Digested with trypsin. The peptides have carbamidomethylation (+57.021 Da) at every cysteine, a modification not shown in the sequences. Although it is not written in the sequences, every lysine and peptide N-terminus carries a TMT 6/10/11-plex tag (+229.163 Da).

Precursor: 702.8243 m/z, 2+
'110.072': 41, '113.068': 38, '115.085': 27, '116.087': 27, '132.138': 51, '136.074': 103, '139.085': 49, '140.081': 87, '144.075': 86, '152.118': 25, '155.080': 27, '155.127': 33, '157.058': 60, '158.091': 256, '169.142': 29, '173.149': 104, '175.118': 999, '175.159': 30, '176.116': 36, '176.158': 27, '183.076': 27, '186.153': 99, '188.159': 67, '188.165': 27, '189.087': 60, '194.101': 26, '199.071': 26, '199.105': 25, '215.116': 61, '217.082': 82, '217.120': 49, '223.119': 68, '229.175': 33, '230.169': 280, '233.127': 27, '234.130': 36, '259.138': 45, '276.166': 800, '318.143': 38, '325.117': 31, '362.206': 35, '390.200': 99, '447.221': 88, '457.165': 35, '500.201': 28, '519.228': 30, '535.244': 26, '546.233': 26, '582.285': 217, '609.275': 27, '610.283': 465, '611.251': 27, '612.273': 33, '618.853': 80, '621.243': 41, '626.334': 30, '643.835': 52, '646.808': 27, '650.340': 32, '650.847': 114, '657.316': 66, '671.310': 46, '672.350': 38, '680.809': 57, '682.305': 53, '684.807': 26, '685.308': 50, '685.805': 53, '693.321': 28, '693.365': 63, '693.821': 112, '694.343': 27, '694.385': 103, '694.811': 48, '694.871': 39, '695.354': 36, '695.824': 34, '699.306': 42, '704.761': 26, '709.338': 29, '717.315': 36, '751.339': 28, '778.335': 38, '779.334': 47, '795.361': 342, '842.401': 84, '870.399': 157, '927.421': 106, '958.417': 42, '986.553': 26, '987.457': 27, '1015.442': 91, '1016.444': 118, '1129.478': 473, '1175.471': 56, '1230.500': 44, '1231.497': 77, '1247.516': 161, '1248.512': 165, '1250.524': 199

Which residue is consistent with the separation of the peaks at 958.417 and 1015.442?
Observed difference: 57.025. Matching residue: glycine (G). Residue mass: 57.021.

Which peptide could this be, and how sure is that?
CGYPYGSDTR, probability 99%

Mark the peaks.
imm(Y) = 136.074 | y1-NH3 = 158.091 | y1 = 175.118 | int DT-CO = 189.087 | int DT-H2O = 199.071 | int DT = 217.082 | cleaved tag = 230.169 | y2-NH3 = 259.138 | y2 = 276.166 | int GYP = 318.143 | a1 = 362.206 | b1 = 390.200 | b2 = 447.221 | y5 = 535.244 | a3 = 582.285 | b3 = 610.283 | precursor-H2O++ = 693.821 | y7-NH3 = 778.335 | y7 = 795.361 | a5 = 842.401 | b5 = 870.399 | b6 = 927.421 | y8 = 958.417 | y9 = 1015.442 | b8 = 1129.478

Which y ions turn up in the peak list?
y1, y2, y5, y7, y8 and y9.

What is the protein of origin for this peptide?
P-type Ca(2+) transporter (HaLaN_05580, A0A699YLT4, Haematococcus lacustris), residues 432 to 441.